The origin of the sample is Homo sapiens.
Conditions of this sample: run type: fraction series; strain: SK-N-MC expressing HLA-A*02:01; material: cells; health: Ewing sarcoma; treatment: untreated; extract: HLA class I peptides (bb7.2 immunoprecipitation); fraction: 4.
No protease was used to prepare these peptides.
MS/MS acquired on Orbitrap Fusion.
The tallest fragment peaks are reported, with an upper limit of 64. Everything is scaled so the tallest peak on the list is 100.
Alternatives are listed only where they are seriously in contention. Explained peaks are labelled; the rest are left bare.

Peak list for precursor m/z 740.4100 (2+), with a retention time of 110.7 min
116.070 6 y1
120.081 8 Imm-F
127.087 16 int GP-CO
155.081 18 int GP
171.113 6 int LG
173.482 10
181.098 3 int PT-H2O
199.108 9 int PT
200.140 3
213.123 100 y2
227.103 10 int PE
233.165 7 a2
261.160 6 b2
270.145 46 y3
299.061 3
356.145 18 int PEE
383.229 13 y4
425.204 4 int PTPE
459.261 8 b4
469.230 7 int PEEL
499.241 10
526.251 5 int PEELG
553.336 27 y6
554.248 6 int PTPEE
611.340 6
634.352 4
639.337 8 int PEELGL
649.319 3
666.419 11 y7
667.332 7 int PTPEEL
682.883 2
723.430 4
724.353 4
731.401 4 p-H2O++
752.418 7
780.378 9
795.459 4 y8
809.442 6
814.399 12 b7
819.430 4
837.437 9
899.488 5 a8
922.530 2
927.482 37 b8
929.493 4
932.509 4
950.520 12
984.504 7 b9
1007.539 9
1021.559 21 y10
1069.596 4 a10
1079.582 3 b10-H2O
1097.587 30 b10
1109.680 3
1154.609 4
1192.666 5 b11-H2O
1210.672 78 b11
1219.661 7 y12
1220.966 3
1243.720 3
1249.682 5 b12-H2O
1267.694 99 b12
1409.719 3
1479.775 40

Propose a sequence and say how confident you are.
FLPTPEELGLLGPP, probability 99%

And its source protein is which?
Interleukin-27 receptor subunit alpha (IL27RA, Q6UWB1), residues 617 to 630.

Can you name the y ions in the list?
y1, y2, y3, y4, y6, y7, y8, y10 and y12.

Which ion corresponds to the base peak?
The peak at m/z 213.123 is the ion y2, which here means the last 2 residues (PP), charge 1+.

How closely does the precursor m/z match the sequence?
+2.3 ppm, based on a calculated m/z of 740.4083.